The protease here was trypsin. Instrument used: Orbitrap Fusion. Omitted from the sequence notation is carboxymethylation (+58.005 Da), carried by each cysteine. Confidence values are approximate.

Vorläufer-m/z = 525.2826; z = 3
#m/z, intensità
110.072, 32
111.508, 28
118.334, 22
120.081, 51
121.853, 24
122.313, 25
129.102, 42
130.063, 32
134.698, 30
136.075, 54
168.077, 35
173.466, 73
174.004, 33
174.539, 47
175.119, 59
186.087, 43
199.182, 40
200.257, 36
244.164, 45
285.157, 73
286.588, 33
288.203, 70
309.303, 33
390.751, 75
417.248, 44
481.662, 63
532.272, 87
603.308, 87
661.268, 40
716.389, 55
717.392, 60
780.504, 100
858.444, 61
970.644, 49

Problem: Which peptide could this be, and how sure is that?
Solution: GGLGHPLPELADELR (99%)

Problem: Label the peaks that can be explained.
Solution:
mz,ion
110.072,immonium H
175.119,y1
285.157,b4
288.203,y2
417.248,y3
532.272,y4
603.308,y5
716.389,y6
858.444,b9